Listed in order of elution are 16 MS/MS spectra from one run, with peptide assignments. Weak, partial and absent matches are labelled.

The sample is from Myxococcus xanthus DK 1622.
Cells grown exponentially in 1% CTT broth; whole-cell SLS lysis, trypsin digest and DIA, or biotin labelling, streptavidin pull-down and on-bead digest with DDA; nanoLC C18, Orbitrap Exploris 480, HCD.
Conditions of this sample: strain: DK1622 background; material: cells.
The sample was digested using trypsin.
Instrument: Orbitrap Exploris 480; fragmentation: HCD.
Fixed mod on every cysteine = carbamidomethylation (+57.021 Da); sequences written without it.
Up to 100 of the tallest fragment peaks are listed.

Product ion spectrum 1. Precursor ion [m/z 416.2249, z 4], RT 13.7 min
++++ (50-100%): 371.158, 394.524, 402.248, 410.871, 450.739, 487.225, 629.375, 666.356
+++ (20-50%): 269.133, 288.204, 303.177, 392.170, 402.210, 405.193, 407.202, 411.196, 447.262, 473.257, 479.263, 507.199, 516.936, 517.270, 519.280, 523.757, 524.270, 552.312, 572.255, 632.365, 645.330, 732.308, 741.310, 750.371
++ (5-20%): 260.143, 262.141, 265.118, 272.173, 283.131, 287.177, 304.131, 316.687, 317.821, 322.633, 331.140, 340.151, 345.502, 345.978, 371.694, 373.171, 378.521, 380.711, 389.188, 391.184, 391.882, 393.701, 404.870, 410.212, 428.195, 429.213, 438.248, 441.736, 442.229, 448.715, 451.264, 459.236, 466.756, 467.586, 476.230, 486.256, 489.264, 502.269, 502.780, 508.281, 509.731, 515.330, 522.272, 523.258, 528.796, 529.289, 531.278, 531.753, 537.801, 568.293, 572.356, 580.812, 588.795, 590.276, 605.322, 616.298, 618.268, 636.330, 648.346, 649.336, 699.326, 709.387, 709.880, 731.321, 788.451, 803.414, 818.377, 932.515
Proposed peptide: IMKEVEGSGVIKEDK
Confidence: 99%
PTMs: none
Error: -0.0 ppm
Source protein: Tetratricopeptide repeat protein (MXAN_4870, Q1D2U5)
Assignments:
- 262.141: y2
- 391.184: y3
- 519.280: y4
- 260.143: y4²⁺
- 632.365: y5
- 316.687: y5²⁺
- 788.451: y7
- 438.248: y8²⁺
- 932.515: y9
- 466.756: y9²⁺
- 531.278: y10²⁺
- 580.812: y11²⁺
- 645.330: y12²⁺
- 709.387: y13²⁺
- 473.257: y13³⁺
- 516.936: y14³⁺
- 502.269: b4
- 467.586: b13³⁺
- 373.171: y3-H2O
- 522.272: y10-H2O²⁺
- 636.330: y12-H2O²⁺
- 429.213: b8-NH3²⁺
- 517.270: y14³⁺ 13C
Another precursor seems to contribute: RGSEGMGGLVQR, 3+, precursor 416.21. Ions: y2 303.177, y3 402.248, b5 487.225, y4 515.330, y5 572.356, b6 618.268, y6 629.375, b8 732.308

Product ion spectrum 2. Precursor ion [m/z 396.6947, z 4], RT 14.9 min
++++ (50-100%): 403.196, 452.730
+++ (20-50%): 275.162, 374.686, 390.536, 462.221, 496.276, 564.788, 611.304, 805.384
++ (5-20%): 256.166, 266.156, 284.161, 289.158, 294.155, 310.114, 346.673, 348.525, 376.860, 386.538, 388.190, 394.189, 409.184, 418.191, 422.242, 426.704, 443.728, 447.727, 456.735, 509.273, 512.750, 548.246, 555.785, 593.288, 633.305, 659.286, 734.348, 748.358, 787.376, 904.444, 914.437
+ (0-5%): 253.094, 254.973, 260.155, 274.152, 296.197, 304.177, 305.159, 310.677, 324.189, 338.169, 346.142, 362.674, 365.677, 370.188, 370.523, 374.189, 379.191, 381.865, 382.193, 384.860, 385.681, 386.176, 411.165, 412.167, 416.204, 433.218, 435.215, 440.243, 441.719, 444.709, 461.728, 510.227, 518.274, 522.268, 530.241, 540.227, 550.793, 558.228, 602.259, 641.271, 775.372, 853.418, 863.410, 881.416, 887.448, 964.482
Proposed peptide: RFEDLAQDDYRR
Confidence: 90%
PTMs: none
Error: +0.6 ppm
Source protein: Oxidoreductase, aldo/keto reductase family (MXAN_0303, Q1DFJ0)
Assignments:
- 305.159: y4²⁺
- 362.674: y5²⁺
- 426.704: y6²⁺
- 462.221: y7²⁺
- 304.177: b2
- 433.218: b3
- 548.246: b4
- 418.191: y6-NH3²⁺
- 530.241: b4-H2O

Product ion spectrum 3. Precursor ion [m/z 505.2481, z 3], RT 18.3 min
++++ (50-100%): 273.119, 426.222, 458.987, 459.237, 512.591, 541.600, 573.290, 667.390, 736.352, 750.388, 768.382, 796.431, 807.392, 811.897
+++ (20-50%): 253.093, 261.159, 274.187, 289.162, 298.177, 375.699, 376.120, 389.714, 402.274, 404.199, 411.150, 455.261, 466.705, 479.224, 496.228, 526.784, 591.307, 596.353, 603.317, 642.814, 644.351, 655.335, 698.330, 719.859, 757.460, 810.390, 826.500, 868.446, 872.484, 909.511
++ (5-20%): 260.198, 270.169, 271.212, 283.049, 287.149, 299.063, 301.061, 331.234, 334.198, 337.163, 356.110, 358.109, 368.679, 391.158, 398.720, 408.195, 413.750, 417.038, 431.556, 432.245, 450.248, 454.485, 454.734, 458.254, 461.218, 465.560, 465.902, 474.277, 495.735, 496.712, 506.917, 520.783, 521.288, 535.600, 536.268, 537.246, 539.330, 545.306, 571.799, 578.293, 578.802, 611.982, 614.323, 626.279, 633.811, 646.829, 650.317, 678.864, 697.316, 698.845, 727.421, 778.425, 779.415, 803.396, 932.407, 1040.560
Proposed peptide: TQEDMLEAGHAALK
Confidence: 99%
PTMs: none
Error: -1.2 ppm
Source protein: D-beta-D-heptose 7-phosphate kinase (MXAN_4710, Q1D3A1)
Assignments:
- 260.198: y2
- 331.234: y3
- 402.274: y4
- 539.330: y5
- 270.169: y5²⁺
- 596.353: y6
- 667.390: y7
- 334.198: y7²⁺
- 796.431: y8
- 398.720: y8²⁺
- 909.511: y9
- 455.261: y9²⁺
- 1040.560: y10
- 520.783: y10²⁺
- 578.293: y11²⁺
- 642.814: y12²⁺
- 778.425: y8-H2O
- 779.415: y8-NH3
- 389.714: y8-H2O²⁺
- 633.811: y12-H2O²⁺
- 698.330: y13-NH3²⁺

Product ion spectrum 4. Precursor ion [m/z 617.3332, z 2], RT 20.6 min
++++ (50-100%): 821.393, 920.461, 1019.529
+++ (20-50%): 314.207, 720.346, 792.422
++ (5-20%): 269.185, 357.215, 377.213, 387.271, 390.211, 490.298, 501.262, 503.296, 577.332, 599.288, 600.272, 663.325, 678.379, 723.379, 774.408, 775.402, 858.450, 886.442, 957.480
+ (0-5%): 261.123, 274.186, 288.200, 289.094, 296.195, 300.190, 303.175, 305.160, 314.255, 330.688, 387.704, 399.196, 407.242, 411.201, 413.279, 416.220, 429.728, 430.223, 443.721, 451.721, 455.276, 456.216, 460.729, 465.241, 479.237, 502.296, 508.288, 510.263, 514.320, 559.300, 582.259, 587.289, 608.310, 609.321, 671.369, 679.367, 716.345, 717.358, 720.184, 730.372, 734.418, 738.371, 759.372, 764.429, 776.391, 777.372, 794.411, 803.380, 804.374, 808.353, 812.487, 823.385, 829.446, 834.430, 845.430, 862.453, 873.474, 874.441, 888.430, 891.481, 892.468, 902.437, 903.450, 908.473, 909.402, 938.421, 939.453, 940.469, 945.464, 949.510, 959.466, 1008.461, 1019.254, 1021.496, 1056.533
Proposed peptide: TLVVTGCLSQR
Confidence: 99%
PTMs: only the fixed ones
Error: -2.3 ppm
Source protein: Ribosomal protein uS12 methylthiotransferase RimO (rimO, Q1DC90)
Assignments:
- 303.175: y2
- 390.211: y3
- 503.296: y4
- 663.325: y5
- 720.346: y6
- 821.393: y7
- 411.201: y7²⁺
- 920.461: y8
- 460.729: y8²⁺
- 1019.529: y9
- 510.263: y9²⁺
- 314.207: b3
- 413.279: b4
- 514.320: b5
- 803.380: y7-H2O
- 804.374: y7-NH3
- 902.437: y8-H2O
- 501.262: y9-H2O²⁺
- 296.195: b3-H2O
- 300.190: internal VVT
- 357.215: internal VVTG
Another precursor seems to contribute: GVLHTTGGYAVNTSLTTR, 3+, precursor 616.66. Ions: y3 377.213, b4 407.242, y4 490.298, b5 508.288, y5 577.332, y6 678.379, b8 723.379, y7 792.422, b9 886.442, b10 957.480

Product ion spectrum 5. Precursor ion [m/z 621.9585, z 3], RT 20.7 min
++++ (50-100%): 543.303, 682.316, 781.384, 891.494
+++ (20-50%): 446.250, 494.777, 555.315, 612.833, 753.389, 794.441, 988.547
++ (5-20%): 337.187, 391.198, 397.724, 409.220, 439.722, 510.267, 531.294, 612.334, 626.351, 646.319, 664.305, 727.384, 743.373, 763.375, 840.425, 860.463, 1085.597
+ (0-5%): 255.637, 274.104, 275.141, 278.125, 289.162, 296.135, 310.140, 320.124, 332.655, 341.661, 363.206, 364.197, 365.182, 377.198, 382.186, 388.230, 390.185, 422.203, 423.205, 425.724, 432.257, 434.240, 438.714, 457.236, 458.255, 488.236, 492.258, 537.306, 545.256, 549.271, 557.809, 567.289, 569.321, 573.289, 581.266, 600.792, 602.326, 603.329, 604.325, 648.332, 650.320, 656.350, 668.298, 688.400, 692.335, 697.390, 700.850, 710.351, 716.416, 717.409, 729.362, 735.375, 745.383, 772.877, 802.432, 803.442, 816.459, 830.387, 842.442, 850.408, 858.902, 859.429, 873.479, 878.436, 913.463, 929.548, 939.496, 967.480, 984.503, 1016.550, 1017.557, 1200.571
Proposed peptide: FGDSGTVDTAWASHGVTR
Confidence: 90%
PTMs: none
Error: -0.6 ppm
Source protein: isochorismate synthase (MXAN_3527, Q1D6K2)
Assignments:
- 432.257: y4
- 569.321: y5
- 656.350: y6
- 727.384: y7
- 364.197: y7²⁺
- 913.463: y8
- 457.236: y8²⁺
- 984.503: y9
- 1200.571: y11
- 600.792: y11²⁺
- 650.320: y12²⁺
- 700.850: y13²⁺
- 729.362: y14²⁺
- 772.877: y15²⁺
- 830.387: y16²⁺
- 858.902: y17²⁺
- 320.124: b3
- 710.351: y7-NH3
- 967.480: y9-NH3
- 692.335: y13-NH3²⁺
Another precursor seems to contribute: HASLTGDVPPPPAAPPDVK, 3+, precursor 622.66. Ions: b3 296.135, b4 409.220, b5 510.267, y5 555.315, b6 567.289, y6 626.351, b7 682.316, y7 697.390, b8 781.384, y8 794.441, b9 878.436, y9 891.494, y10 988.547, y11 1085.597

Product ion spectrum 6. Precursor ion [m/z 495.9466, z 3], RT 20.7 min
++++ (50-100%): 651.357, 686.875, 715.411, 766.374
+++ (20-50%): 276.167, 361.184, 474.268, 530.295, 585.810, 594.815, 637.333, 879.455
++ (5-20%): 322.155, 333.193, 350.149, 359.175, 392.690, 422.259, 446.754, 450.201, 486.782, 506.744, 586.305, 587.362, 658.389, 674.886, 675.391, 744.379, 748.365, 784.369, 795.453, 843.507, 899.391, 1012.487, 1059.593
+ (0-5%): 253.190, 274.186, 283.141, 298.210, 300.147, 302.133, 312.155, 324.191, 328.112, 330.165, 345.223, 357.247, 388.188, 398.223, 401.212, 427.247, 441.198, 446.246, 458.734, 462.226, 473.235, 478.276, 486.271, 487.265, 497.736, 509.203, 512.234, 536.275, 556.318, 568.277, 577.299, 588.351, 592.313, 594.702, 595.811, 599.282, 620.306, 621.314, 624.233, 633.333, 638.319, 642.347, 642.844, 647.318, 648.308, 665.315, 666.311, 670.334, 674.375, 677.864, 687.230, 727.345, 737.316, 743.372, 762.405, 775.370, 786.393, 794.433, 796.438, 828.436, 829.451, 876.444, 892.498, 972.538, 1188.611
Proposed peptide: LALESEKGAILEGR
Confidence: 99%
PTMs: none
Error: -1.3 ppm
Source protein: Cytidylate kinase (cmk, Q1D557)
Assignments:
- 361.184: y3
- 474.268: y4
- 587.362: y5
- 658.389: y6
- 715.411: y7
- 843.507: y8
- 422.259: y8²⁺
- 972.538: y9
- 486.782: y9²⁺
- 1059.593: y10
- 530.295: y10²⁺
- 1188.611: y11
- 594.815: y11²⁺
- 651.357: y12²⁺
- 686.875: y13²⁺
- 298.210: b3
- 427.247: b4
- 828.436: b8
- 585.810: y11-H2O²⁺
- 586.305: y11-NH3²⁺
- 642.347: y12-H2O²⁺
- 642.844: y12-NH3²⁺
- 677.864: y13-H2O²⁺
- 312.155: internal LES-H2O
- 330.165: internal LES

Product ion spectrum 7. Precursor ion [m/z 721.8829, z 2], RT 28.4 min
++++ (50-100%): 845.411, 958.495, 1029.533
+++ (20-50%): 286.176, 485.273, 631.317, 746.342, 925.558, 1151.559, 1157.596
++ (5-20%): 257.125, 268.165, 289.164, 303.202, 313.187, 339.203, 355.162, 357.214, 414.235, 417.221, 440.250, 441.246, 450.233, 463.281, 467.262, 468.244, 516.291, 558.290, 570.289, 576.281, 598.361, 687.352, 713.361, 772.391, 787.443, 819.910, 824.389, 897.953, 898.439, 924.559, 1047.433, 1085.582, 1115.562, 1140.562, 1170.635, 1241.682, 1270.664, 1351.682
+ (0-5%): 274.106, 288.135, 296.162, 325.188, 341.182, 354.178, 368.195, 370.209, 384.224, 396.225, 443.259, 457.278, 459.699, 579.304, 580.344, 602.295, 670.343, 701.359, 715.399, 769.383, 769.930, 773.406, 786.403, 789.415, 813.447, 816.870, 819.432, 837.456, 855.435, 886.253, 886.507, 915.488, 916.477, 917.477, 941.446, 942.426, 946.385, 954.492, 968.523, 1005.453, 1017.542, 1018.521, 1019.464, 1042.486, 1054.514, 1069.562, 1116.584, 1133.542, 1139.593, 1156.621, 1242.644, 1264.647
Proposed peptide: TALQAIVDDVQNR
Confidence: 99%
PTMs: none
Error: -0.9 ppm
Source protein: Uncharacterized protein (MXAN_1365, Q1DCK1)
Assignments:
- 289.164: y2
- 417.221: y3
- 516.291: y4
- 631.317: y5
- 746.342: y6
- 845.411: y7
- 958.495: y8
- 1029.533: y9
- 1157.596: y10
- 579.304: y10²⁺
- 1270.664: y11
- 286.176: b3
- 414.235: b4
- 485.273: b5
- 598.361: b6
- 1139.593: y10-H2O
- 1140.562: y10-NH3
- 570.289: y10-H2O²⁺
- 268.165: b3-H2O
- 396.225: b4-H2O
- 467.262: b5-H2O
- 468.244: b5-NH3
- 580.344: b6-H2O
- 457.278: a5
- 313.187: internal ALQ
- 384.224: internal ALQA

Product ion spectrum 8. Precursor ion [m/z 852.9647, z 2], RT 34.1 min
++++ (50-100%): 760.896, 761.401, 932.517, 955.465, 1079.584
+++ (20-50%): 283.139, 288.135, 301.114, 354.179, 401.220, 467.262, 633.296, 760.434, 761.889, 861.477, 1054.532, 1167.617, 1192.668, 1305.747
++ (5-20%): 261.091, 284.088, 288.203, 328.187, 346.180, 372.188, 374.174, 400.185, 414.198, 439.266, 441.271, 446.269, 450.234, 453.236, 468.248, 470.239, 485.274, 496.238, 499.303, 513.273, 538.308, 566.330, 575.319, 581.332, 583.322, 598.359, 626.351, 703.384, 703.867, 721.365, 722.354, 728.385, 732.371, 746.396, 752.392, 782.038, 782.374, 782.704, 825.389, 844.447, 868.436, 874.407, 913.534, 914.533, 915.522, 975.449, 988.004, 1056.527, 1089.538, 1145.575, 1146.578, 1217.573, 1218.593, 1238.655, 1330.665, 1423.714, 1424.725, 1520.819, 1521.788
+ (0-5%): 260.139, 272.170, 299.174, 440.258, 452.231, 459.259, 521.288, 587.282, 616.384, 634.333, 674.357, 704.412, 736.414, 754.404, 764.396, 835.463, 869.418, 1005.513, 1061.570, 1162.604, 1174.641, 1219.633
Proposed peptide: GQDVLLFATGSGISAIR
Confidence: 99%
PTMs: none
Error: -3.4 ppm
Source protein: Oxidoreductase, NAD-binding (MXAN_0753, Q1DEA4)
Assignments:
- 288.203: y2
- 446.269: y4
- 616.384: y6
- 760.434: y8
- 861.477: y9
- 932.517: y10
- 1079.584: y11
- 1192.668: y12
- 1305.747: y13
- 301.114: b3
- 400.185: b4
- 513.273: b5
- 626.351: b6
- 844.447: b8
- 1089.538: b11
- 1146.578: b12
- 598.359: y6-H2O
- 1061.570: y11-H2O
- 1174.641: y12-H2O
- 284.088: b3-NH3
- 496.238: b5-NH3
- 372.188: a4
- 485.274: a5
- 328.187: internal DVL
- 441.271: internal DVLL

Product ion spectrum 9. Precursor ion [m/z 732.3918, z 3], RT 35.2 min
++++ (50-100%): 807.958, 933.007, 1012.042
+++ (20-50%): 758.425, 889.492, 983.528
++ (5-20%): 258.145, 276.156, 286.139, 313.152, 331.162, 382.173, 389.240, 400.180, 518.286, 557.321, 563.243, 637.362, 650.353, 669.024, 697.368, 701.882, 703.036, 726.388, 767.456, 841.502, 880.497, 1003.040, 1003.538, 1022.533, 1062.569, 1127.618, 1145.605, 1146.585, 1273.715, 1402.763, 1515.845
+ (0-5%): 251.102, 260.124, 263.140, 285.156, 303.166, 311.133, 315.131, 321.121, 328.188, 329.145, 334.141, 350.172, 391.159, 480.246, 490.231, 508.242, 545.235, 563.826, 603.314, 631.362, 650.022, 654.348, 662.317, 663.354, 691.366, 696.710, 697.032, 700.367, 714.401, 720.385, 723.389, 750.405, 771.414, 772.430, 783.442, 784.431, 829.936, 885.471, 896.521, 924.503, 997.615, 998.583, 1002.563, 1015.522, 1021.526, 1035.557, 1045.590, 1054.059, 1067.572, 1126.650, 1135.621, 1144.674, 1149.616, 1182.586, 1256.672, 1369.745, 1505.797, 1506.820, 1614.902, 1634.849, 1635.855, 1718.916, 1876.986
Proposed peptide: ATGTSYVLEFERPLIELEK
Confidence: 99%
PTMs: none
Error: +0.6 ppm
Source protein: Acetyl-coenzyme A carboxylase carboxyl transferase subunit alpha (accA, Q1D555)
Assignments:
- 276.156: y2
- 389.240: y3
- 518.286: y4
- 631.362: y5
- 841.502: y7
- 997.615: y8
- 1126.650: y9
- 563.826: y9²⁺
- 1273.715: y10
- 637.362: y10²⁺
- 1402.763: y11
- 701.882: y11²⁺
- 1515.845: y12
- 758.425: y12²⁺
- 1614.902: y13
- 807.958: y13²⁺
- 889.492: y14²⁺
- 933.007: y15²⁺
- 983.528: y16²⁺
- 1012.042: y17²⁺
- 1062.569: y18²⁺
- 331.162: b4
- 258.145: y2-H2O
- 924.503: y15-NH3²⁺
- 1003.040: y17-H2O²⁺
- 1003.538: y17-NH3²⁺
- 1054.059: y18-NH3²⁺
- 313.152: b4-H2O
- 400.180: b5-H2O
- 563.243: b6-H2O
- 662.317: b7-H2O
- 303.166: a4
- 726.388: parent-H2O³⁺
- 251.102: internal SY
- 260.124: internal TGT
- 263.140: internal YV
- 350.172: internal SYV

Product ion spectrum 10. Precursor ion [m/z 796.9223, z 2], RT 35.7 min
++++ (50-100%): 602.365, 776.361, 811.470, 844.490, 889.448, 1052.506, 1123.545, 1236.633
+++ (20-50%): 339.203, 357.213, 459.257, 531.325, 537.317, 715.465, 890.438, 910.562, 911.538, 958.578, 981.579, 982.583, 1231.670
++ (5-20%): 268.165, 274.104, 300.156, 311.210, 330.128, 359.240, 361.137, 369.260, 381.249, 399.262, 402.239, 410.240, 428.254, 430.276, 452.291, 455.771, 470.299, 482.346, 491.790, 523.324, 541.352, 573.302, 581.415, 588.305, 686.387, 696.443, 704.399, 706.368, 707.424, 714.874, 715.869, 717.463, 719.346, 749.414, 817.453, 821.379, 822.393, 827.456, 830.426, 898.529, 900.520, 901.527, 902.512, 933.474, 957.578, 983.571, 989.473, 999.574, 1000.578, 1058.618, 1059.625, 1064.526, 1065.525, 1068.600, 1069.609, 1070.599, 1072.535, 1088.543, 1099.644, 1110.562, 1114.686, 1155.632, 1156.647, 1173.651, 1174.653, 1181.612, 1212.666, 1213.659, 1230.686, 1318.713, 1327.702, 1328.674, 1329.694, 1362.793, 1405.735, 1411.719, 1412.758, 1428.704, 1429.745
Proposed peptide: AATLLAYLGMEGPASK
Confidence: 99%
PTMs: none
Error: +1.3 ppm
Source protein: Bacterial transcriptional activator domain-containing protein (MXAN_3497, Q1D6N2)
Assignments:
- 402.239: y4
- 459.257: y5
- 588.305: y6
- 719.346: y7
- 776.361: y8
- 889.448: y9
- 1052.506: y10
- 1123.545: y11
- 1236.633: y12
- 357.213: b4
- 470.299: b5
- 704.399: b7
- 339.203: b4-H2O
- 452.291: b5-H2O
- 523.324: b6-H2O
- 686.387: b7-H2O
- 1428.704: b15-H2O
- 399.262: internal ATLL
Another precursor seems to contribute: RVLIVDDVASSGDTLELATALAR, 3+, precursor 795.77. Ions: y3 359.240, b3 369.260, y4 430.276, b4 482.346, y5 531.325, b5 581.415, y6 602.365, b6 696.443, b7 811.470, y8 844.490, y9 957.578, b9 981.579, y10 1058.618, b10 1068.600, b11 1155.632, y11 1173.651, b12 1212.666

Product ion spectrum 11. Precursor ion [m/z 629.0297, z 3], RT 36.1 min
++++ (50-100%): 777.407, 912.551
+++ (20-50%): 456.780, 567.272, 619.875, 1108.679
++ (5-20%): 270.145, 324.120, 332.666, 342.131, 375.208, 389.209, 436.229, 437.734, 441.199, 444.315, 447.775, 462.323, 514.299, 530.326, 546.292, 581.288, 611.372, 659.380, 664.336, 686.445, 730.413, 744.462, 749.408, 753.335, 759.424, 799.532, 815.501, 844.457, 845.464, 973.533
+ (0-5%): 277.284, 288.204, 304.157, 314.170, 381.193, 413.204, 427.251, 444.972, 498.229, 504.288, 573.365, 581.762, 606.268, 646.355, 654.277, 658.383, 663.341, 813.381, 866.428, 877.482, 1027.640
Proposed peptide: VAHGAMPIPVPATLELLR
Confidence: 99%
PTMs: none
Error: +0.9 ppm
Source protein: Putative nickel insertion protein (MXAN_6689, Q8VQZ3)
Assignments:
- 288.204: y2
- 530.326: y4
- 744.462: y6
- 815.501: y7
- 912.551: y8
- 456.780: y8²⁺
- 1108.679: y10
- 436.229: b5
- 567.272: b6
- 332.666: b7²⁺
- 777.407: b8
- 389.209: b8²⁺
- 437.734: b9²⁺
- 973.533: b10
- 447.775: y8-H2O²⁺
- 270.145: internal PAT
Another precursor seems to contribute: QTEVILEALLK, 2+, precursor 628.88. Ions: y5 573.365, y6 686.445, y7 799.532, y9 1027.640

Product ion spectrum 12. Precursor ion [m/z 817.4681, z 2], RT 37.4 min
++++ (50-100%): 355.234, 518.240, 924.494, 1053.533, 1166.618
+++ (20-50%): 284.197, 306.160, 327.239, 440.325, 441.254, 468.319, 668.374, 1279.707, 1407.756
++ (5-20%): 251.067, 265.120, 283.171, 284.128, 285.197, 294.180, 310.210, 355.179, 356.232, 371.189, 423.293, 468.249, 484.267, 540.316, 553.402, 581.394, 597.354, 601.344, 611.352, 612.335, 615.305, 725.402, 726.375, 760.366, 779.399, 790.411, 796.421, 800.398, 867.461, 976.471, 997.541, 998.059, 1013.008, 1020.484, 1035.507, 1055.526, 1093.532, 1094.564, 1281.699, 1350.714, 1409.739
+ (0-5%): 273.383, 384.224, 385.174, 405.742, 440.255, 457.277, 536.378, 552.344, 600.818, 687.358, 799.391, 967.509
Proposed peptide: LLGAIIEGAQGAVFFK
Confidence: 99%
PTMs: none
Error: -1.4 ppm
Source protein: Uncharacterized protein (MXAN_7038, Q1CWS2)
Assignments:
- 294.180: y2
- 441.254: y3
- 540.316: y4
- 611.352: y5
- 668.374: y6
- 796.421: y7
- 867.461: y8
- 924.494: y9
- 1053.533: y10
- 1166.618: y11
- 1279.707: y12
- 1407.756: y14
- 284.197: b3
- 355.234: b4
- 468.319: b5
- 581.394: b6
- 779.399: y7-NH3
- 1035.507: y10-H2O
- 327.239: a4
- 440.325: a5
- 553.402: a6
- 371.189: internal IEGA

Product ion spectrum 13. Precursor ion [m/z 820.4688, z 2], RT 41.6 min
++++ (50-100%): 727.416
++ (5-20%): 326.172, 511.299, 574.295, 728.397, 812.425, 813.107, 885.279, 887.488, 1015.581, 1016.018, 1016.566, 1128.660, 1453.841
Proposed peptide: SVPDILKDVLDAAGVK
Confidence: 90%
PTMs: none
Error: +2.3 ppm
Source protein: Rhs element Vgr family protein (MXAN_5573, Q1D0W1)
Assignments:
- 887.488: y9
- 1015.581: y10
- 1128.660: y11
- 1453.841: y14
- 727.416: y14²⁺
- 326.172: internal PDI

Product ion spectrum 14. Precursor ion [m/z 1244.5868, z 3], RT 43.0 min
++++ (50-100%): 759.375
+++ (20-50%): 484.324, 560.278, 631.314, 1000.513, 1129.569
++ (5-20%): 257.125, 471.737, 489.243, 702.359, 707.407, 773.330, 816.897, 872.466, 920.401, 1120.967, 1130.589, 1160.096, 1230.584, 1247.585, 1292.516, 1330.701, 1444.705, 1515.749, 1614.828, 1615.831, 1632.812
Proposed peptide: AQGMSPAEFQSITTTVYASM(+15.99)VADSLEQIGAAAEQGR
Confidence: 55%
Not ruled out: AQGM(+15.99)SPAEFQSITTTVYASMVADSLEQIGAAAEQGR 30%
Source protein: Uncharacterized protein (MXAN_0572, Q1DET2)
Assignments, taking the likeliest candidate:
- 489.243: y4
- 560.278: y5
- 631.314: y6
- 702.359: y7
- 759.375: y8
- 872.466: y9
- 1000.513: y10
- 1129.569: y11
- 1444.705: y14
- 1515.749: y15
- 1614.828: y16
- 257.125: b3
- 1247.585: b12
- 1615.831: y16 13C

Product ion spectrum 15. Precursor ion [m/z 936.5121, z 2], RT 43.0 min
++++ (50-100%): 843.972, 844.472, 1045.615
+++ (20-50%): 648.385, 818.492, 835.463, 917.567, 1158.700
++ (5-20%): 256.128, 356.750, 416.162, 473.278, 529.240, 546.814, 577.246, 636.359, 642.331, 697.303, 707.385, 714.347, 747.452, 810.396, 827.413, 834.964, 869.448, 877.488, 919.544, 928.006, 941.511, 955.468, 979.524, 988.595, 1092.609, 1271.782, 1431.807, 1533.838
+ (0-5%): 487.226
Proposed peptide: ANPGTCLLGAVAVGFLVGR
Confidence: 99%
PTMs: only the fixed ones
Error: +0.5 ppm
Source protein: DUF883 domain-containing protein (MXAN_2718, Q1D8T8)
Assignments:
- 648.385: y6
- 747.452: y7
- 818.492: y8
- 917.567: y9
- 988.595: y10
- 1045.615: y11
- 1158.700: y12
- 1271.782: y13
- 1431.807: y14
- 843.972: y17²⁺
- 827.413: b8
- 955.468: b10
- 834.964: y17-H2O²⁺
- 835.463: y17-NH3²⁺
- 697.303: b7-NH3
- 928.006: parent-NH3²⁺
- 256.128: internal PGT
- 416.162: internal PGTC
- 529.240: internal PGTCL
- 642.331: internal PGTCLL
- 844.472: y17²⁺ 13C

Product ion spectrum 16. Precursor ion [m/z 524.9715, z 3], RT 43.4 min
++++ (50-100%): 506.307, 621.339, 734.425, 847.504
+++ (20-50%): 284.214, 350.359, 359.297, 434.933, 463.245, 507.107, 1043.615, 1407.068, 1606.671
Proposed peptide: VTSELPVLLDFIAR
Confidence: 90%
PTMs: none
Error: +0.2 ppm
Source protein: Glutathione synthetase (gshB, Q1DGC3)
Assignments:
- 506.307: y4
- 621.339: y5
- 734.425: y6
- 847.504: y7
- 1043.615: y9